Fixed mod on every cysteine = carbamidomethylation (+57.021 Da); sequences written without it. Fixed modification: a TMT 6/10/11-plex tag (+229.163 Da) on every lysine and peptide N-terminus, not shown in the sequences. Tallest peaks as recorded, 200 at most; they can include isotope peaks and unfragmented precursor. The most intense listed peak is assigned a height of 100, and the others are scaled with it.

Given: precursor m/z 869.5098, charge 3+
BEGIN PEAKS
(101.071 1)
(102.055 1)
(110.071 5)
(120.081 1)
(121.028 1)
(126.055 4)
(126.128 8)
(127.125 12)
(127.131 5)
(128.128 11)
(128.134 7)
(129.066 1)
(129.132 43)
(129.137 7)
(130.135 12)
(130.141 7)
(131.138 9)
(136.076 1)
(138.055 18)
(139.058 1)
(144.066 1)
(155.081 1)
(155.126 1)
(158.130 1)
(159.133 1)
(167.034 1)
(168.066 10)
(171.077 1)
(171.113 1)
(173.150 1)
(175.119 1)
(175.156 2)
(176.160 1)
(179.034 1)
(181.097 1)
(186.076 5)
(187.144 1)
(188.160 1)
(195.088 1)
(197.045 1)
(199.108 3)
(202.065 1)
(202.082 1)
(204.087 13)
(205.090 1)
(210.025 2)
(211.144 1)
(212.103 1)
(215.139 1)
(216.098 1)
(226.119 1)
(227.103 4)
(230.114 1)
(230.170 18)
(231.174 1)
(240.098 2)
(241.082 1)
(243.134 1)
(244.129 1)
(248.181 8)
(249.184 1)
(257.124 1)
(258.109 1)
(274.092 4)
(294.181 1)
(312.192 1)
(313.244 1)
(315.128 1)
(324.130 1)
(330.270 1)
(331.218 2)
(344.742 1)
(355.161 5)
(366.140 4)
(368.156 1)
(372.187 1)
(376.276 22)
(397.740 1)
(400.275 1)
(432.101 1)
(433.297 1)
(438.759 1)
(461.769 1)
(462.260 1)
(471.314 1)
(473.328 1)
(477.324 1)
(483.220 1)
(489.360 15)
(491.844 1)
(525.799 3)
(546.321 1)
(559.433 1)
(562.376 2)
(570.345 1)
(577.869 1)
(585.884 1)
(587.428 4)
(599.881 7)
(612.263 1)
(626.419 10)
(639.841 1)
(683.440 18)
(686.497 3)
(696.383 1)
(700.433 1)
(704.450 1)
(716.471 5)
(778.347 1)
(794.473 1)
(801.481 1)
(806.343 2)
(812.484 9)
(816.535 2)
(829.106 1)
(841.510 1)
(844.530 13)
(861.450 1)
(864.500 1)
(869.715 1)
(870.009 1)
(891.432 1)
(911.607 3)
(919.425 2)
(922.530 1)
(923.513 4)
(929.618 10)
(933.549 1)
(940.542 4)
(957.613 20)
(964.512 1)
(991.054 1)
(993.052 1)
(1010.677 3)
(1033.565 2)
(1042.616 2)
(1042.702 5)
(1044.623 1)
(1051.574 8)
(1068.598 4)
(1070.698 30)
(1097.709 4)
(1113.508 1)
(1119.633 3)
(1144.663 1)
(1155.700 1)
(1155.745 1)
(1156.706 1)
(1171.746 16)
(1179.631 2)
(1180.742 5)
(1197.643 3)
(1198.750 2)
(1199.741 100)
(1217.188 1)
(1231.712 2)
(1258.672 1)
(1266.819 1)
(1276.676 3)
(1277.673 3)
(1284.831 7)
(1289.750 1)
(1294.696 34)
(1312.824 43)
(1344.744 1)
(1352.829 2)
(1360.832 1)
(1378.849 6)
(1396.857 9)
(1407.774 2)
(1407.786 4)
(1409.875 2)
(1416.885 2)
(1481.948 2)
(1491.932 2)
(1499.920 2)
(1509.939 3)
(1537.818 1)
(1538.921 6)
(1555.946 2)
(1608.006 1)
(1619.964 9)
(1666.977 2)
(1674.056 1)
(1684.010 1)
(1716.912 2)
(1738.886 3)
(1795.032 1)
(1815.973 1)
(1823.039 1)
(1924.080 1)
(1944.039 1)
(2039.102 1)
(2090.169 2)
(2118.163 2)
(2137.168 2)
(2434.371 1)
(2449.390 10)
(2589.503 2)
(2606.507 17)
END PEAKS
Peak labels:
- 376.276: y1 +K
- 489.360: y2 +L
- 626.419: y3 +H
- 683.440: y4 +G
- 812.484: y5 +E
- 940.542: y6 +Q
- 1068.598: y7 +Q
- 1197.643: y8 +E
- 1294.696: y9 +P
- 1407.774: y10 +L
- 587.428: b1 +K
- 716.471: b2 +E
- 844.530: b3 +Q
- 957.613: b4 +L
- 1070.698: b5 +L
- 1199.741: b6 +E
- 1312.824: b7 +L
- 1409.875: b8 +P
- 1538.921: b9 +E
- 1666.977: b10 +Q
- 1795.032: b11 +Q
- 1924.080: b12 +E
- 991.054: b13^2 +G
- 2118.163: b14 +H
- 794.473: y5-H2O
- 397.740: y5-H2O^2
- 922.530: y6-H2O
- 923.513: y6-NH3
- 461.769: y6-H2O^2
- 462.260: y6-NH3^2
- 1051.574: y7-NH3
- 525.799: y7-H2O^2
- 1179.631: y8-H2O
- 1276.676: y9-H2O
- 559.433: a1
- 816.535: a3
- 929.618: a4
- 1042.702: a5
- 1171.746: a6
- 1284.831: a7
- 2090.169: a14
- 2606.507: precursor
- 195.088: GH internal
- 199.108: PE-CO internal
- 211.144: LP internal
- 215.139: LE-CO internal
- 227.103: PE internal
- 230.114: EQ-CO internal
- 240.098: EQ-H2O internal
- 243.134: LE internal
- 257.124: QQ internal
- 258.109: EQ internal
- 315.128: QEG internal
- 324.130: EGH internal
- 355.161: PEQ internal
- 483.220: PEQQ internal
- 612.263: PEQQE internal
- 101.071: imm. Q
- 102.055: imm. E
- 110.071: imm. H
- 230.170: tag ion
- 126.128: reporter ion
- 127.125: reporter ion
- 127.131: reporter ion
- 128.128: reporter ion
- 128.134: reporter ion
- 129.132: reporter ion
- 129.137: reporter ion
- 130.135: reporter ion
- 130.141: reporter ion
- 131.138: reporter ion
- 231.174: tag ion 13C
- 1277.673: y9-H2O 13C
Best hit: KEQLLELPEQQEGHLK
Assignment confidence: confident, 99%
Calculated monoisotopic mass: 2605.5048 Da | Matched intensity: 71% | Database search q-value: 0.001 | Source protein: Involucrin (IVL, P07476) | Observed mass: 2605.508 Da | Order taken from the database: none

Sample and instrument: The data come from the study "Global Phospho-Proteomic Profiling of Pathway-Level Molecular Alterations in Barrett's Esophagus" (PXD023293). Sample from Homo sapiens. Conditions of this sample: material: esophageal biopsy; multiplexed: Barrett's esophagus, paired adjacent normal and non-Barrett's control biopsies. Digestion: trypsin. Spectra were acquired on Q Exactive HF-X. These are deconvoluted peaks, so an ion of higher charge, the precursor included, can appear at its 1+ m/z.